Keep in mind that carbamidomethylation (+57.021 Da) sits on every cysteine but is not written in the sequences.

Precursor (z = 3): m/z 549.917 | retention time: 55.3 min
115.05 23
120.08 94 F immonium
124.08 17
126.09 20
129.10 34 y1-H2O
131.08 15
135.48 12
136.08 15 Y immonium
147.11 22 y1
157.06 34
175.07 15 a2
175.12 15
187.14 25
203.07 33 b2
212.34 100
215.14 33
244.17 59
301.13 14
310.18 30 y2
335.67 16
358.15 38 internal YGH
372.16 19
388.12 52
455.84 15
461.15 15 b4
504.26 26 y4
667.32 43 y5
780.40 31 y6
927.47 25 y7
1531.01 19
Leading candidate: SDEEM(+15.99)LFIYGHYK
Confidence: very strong, 99%
Theoretical neutral mass: 1646.7287 Da | Explained intensity: 46% | Bond coverage: 8 of 12 | Organism: Homo sapiens | Neutral mass: 1646.729 Da | Cleavage: one end was not made by the enzyme | Residues whose order the peaks leave open: S1-D2, M5-L6, G10-H11

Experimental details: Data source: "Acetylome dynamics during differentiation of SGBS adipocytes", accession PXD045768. The biological material was derived from Homo sapiens. Enzyme used for proteolysis: trypsin. Mass spectrometer: Q Exactive HF.